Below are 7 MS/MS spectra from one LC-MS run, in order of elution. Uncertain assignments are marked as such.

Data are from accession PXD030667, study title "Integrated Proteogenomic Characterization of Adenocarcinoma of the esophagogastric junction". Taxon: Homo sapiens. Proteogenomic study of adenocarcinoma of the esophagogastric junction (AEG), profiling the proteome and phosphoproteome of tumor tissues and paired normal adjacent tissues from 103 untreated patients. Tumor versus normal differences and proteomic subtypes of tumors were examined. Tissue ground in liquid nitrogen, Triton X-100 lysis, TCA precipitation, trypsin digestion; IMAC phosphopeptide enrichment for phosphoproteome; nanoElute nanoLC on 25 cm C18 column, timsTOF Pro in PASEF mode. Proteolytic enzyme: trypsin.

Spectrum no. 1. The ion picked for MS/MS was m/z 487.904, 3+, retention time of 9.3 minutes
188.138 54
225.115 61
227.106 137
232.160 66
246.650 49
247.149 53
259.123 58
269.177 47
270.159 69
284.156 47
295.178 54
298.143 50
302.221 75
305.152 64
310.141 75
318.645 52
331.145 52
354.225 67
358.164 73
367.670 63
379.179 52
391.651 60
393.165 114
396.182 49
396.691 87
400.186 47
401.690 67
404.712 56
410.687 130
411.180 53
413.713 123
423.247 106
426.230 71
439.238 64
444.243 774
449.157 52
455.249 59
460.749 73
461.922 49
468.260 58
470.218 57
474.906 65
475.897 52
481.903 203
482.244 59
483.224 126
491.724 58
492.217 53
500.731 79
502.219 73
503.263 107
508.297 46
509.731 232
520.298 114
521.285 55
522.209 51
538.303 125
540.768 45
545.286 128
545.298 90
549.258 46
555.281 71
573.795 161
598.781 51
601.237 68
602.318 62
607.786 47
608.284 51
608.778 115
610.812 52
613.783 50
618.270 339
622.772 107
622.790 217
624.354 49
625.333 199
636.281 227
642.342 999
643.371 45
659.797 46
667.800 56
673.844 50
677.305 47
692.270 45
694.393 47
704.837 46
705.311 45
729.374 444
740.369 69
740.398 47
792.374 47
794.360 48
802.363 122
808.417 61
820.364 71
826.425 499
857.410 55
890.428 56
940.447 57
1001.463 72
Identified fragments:
| m/z | ion |
|---|---|
| 642.342 | y6 |
| 444.243 | y4 |
| 826.425 | y8 |
| 729.374 | y7 |
| 618.270 | b5-H2O |
| 509.731 | b9++ |
| 636.281 | b5 |
| 622.790 | b11++ |
| 481.903 | precursor-H2O+++ |
| 573.795 | b11-H3PO4++ |
| 410.687 | b7++ |
| 545.286 | y5 |
| 538.303 | b5-H3PO4 |
| 413.713 | y8++ |
| 802.363 | b7-H2O |
| 500.731 | b9-H2O++ |
| 460.749 | b9-H3PO4++ |
| 358.164 | b6-H2O++ |
| 820.364 | b7 |
| 426.230 | y4-H2O |
| 354.225 | b3-H3PO4 |
| 808.417 | y8-H2O |
| 455.249 | precursor-H3PO4+++ |
| 404.712 | y8-H2O++ |
| 318.645 | b5++ |
| 608.284 | a5 |
| 613.783 | b11-H2O++ |
| 792.374 | a7 |
| 549.258 | b4 |
Ranked matches:
  KRS[+79.9663]PSPSPTPEAK (95%)

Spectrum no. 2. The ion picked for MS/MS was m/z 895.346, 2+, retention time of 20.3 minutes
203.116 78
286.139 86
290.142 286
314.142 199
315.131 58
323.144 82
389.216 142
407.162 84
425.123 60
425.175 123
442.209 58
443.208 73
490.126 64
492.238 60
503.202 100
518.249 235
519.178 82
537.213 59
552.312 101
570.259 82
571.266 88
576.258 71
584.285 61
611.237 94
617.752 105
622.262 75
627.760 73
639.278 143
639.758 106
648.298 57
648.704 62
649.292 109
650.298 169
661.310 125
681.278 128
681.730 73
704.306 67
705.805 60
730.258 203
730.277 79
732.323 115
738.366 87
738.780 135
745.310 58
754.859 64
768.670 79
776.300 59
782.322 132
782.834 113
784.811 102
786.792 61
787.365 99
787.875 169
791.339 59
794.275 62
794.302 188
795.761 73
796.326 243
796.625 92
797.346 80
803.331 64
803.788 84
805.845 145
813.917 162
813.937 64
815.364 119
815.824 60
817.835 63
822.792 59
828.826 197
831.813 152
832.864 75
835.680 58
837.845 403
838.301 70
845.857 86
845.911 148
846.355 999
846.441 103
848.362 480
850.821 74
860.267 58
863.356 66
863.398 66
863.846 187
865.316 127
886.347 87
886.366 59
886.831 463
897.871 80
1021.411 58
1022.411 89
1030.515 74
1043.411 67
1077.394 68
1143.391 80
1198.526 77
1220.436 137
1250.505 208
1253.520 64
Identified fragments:
| m/z | ion |
|---|---|
| 846.355 | precursor-H3PO4++ |
| 886.831 | precursor-NH3++ |
| 290.142 | y2 |
| 796.326 | y6 |
| 518.249 | y4 |
| 1250.505 | y10-H3PO4 |
| 730.258 | y11-NH3++ |
| 314.142 | b4 |
| 794.302 | y12-NH3++ |
| 639.278 | b7-H3PO4 |
| 389.216 | y3 |
| 1220.436 | y9 |
| 738.780 | y11++ |
| 782.322 | y13-H3PO4++ |
| 865.316 | b8 |
| 425.175 | b5-NH3 |
| 649.292 | y5 |
| 886.347 | precursor-H2O++ |
| 570.259 | b6 |
| 1077.394 | b10-CH4SO |
| 1043.411 | b10-H3PO4 |
| 817.835 | y14-H3PO4++ |
| 822.792 | y13-NH3++ |
| 442.209 | b5 |
Ranked matches:
  GAGQQQS[+79.9663]QEM[+15.9949]MEVDR (95%)

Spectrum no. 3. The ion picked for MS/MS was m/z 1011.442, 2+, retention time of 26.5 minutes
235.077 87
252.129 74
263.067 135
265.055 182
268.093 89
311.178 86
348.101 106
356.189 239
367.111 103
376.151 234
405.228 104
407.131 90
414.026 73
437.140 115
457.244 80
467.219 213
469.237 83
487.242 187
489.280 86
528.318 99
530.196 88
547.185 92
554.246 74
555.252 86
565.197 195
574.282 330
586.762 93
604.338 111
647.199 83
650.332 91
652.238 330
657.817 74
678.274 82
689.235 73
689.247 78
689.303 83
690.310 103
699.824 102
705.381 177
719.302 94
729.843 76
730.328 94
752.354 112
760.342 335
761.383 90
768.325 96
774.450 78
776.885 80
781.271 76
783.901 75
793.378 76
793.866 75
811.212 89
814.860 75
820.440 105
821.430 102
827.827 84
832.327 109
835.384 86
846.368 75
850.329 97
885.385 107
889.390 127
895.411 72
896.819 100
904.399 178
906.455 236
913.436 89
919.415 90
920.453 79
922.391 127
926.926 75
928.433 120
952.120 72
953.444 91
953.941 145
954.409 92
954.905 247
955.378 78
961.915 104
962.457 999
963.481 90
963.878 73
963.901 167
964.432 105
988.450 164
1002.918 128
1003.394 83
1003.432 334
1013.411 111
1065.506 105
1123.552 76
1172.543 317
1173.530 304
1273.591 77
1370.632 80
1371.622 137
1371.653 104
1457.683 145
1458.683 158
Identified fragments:
| m/z | ion |
|---|---|
| 962.457 | precursor-H3PO4++ |
| 760.342 | y7 |
| 574.282 | y5 |
| 652.238 | b6 |
| 1172.543 | y11 |
| 467.219 | b5-H3PO4 |
| 565.197 | b5 |
| 487.242 | y4 |
| 265.055 | b2 |
| 988.450 | y9 |
| 1458.683 | y14 iso1 |
| 1457.683 | y14 |
| 1002.918 | precursor-NH3++ |
| 889.390 | y8 |
| 437.140 | b4 |
| 752.354 | b8-H3PO4 |
| 832.327 | b8-H2O |
| 348.101 | b3-H2O |
| 850.329 | b8 |
| 586.762 | y11++ |
| 547.185 | b5-H2O |
| 919.415 | y18-NH3++ |
| 469.237 | y4-H2O |
| 689.303 | y6 |
| 1370.632 | y13 |
| 1273.591 | y12 |
| 793.378 | y15++ |
| 554.246 | b6-H3PO4 |
Ranked matches:
  S[+79.9663]PTAQSPTPSVEADSPDQK (90%)
  SPT[+79.9663]AQSPTPSVEADSPDQK (5%)

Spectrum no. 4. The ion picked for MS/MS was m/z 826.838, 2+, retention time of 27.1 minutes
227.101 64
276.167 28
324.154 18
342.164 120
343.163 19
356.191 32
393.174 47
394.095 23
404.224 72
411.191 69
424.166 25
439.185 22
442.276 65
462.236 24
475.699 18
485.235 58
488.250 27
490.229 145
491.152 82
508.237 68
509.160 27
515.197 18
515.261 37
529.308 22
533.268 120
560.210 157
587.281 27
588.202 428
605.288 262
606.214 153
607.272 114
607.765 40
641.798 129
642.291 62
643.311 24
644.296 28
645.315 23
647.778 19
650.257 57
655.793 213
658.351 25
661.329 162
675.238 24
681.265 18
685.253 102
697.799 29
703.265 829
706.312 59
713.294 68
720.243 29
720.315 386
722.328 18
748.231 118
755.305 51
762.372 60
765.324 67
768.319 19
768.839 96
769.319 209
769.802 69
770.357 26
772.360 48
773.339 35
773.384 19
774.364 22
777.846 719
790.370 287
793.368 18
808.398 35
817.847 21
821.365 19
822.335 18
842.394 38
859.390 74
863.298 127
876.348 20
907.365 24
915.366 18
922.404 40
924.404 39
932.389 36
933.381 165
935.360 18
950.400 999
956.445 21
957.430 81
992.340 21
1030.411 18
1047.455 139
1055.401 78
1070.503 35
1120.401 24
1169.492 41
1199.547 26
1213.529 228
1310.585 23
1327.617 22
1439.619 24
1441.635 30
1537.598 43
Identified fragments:
| m/z | ion |
|---|---|
| 957.430 | y9-H3PO4 |
| 1055.401 | y9 |
| 713.294 | y12++ |
| 442.276 | y4 |
| 485.235 | b4 |
| 842.394 | y8-H3PO4 |
| 1070.503 | y10-H3PO4 |
| 356.191 | b3 |
| 1199.547 | y11-H3PO4 |
| 658.351 | y6 |
| 1327.617 | y12-H3PO4 |
| 529.308 | y5 |
| 817.847 | precursor-H2O++ |
| 768.319 | y13-H2O++ |
| 773.384 | y7 |
Ranked matches:
  VQQEIDS[+79.9663]DESPVAR (90%)

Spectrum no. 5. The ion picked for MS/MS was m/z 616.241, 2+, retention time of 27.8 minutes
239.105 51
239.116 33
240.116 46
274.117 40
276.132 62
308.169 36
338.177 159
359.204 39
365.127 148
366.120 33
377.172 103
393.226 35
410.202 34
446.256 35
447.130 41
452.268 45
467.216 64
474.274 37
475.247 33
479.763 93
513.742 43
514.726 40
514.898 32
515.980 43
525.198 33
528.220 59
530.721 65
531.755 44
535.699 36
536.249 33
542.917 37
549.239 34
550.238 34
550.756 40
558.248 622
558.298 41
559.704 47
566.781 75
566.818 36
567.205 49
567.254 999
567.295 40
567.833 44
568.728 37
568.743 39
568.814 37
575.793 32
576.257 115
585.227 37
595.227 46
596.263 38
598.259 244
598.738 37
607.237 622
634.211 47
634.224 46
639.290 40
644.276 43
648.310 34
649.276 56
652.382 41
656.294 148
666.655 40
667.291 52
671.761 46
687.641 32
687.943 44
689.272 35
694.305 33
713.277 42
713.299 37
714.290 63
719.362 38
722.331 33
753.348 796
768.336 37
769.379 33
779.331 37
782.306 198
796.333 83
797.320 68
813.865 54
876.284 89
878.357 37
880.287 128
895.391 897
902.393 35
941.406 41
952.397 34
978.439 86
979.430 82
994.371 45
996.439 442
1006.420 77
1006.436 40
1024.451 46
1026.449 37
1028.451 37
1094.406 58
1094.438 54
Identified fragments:
| m/z | ion |
|---|---|
| 567.254 | precursor-H3PO4++ |
| 895.391 | y7-H3PO4 |
| 607.237 | precursor-H2O++ |
| 996.439 | y8-H3PO4 |
| 598.259 | y4 |
| 782.306 | y6-H3PO4 |
| 338.177 | y2 |
| 880.287 | y6 |
| 876.284 | b7-H2O |
| 796.333 | b7-H3PO4 |
| 467.216 | y3 |
| 1094.438 | y8 |
| 667.291 | b6-H3PO4 |
| 634.224 | b5 |
| 713.299 | y5 |
| 536.249 | b5-H3PO4 |
| 239.116 | b2 |
Ranked matches:
  HTLS[+79.9663]DMEYR (99%)

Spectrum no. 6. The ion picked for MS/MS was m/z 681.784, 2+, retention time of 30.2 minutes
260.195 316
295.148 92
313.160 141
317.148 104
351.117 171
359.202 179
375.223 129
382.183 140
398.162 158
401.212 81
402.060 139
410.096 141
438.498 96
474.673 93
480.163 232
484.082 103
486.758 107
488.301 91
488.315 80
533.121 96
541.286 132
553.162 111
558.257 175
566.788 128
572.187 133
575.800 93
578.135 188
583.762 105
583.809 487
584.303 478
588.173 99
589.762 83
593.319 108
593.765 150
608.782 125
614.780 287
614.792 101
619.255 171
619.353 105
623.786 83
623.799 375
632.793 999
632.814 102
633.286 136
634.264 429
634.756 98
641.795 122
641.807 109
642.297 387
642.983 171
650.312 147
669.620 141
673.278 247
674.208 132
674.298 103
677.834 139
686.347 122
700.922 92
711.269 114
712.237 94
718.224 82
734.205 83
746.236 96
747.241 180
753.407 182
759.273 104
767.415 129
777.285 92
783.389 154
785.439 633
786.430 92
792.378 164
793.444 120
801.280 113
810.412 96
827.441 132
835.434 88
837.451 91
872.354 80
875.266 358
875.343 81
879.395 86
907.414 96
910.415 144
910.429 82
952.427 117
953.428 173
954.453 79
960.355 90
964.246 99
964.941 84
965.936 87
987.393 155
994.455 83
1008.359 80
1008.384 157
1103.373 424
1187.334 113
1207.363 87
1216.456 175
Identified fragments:
| m/z | ion |
|---|---|
| 632.793 | precursor-H3PO4++ |
| 785.439 | y7 |
| 1103.373 | b9 |
| 875.266 | b7 |
| 260.195 | y2 |
| 673.278 | precursor-NH3++ |
| 480.163 | b4-H3PO4 |
| 578.135 | b4 |
| 1216.456 | b10 |
| 313.160 | b3-H3PO4 |
| 375.223 | y3 |
| 767.415 | y7-H2O |
| 952.427 | y8 |
| 746.236 | b6 |
| 777.285 | b7-H3PO4 |
| 488.301 | y4 |
| 718.224 | a6 |
Ranked matches:
  RSS[+79.9663]S[+79.9663]PAELDLK (50%)
  RS[+79.9663]SS[+79.9663]PAELDLK (50%)

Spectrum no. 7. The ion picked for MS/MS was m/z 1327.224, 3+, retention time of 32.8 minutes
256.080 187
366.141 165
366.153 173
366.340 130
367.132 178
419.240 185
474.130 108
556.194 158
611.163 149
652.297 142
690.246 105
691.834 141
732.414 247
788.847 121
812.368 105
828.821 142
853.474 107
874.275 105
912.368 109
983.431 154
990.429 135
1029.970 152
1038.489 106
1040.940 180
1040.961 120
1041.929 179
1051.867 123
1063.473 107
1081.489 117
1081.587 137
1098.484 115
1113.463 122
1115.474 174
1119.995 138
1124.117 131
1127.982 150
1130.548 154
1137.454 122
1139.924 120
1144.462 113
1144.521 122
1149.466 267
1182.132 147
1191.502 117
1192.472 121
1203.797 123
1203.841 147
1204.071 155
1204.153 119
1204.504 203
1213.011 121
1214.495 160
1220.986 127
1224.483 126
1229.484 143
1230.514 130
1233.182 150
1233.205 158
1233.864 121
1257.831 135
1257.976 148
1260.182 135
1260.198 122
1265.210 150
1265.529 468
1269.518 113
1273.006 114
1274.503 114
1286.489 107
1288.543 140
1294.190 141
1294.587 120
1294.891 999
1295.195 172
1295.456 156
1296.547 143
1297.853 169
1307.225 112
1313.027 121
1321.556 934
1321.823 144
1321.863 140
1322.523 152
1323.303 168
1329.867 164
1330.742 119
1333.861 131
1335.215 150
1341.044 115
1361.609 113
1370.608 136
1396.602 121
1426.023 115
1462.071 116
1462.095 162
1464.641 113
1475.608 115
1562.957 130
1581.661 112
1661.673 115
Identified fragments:
| m/z | ion |
|---|---|
| 1321.556 | precursor-NH3+++ |
| 732.414 | y6 |
| 419.240 | y3 |
| 1040.940 | y19++ |
| 1029.970 | b21-H3PO4++ |
| 652.297 | y11++ |
| 990.429 | y18++ |
| 788.847 | y14++ |
| 1294.587 | precursor-H3PO4+++ |
| 1475.608 | y27-H2O++ |
| 1273.006 | b25-NH3++ |
| 1464.641 | b14-NH3 |
| 912.368 | y16++ |
| 812.368 | b8 |
Ranked matches:
  VSPSPSQESLS[+79.9663]SSKSDTDTGVC[+57.0215]SGTDEDPDDKNAPFR (10%)
  VSPSPSQES[+79.9663]LSSSKSDTDTGVC[+57.0215]SGTDEDPDDKNAPFR (10%)
  VSPSPSQESLSS[+79.9663]SKSDTDTGVC[+57.0215]SGTDEDPDDKNAPFR (10%)
  VSPSPSQESLSSS[+79.9663]KSDTDTGVC[+57.0215]SGTDEDPDDKNAPFR (10%)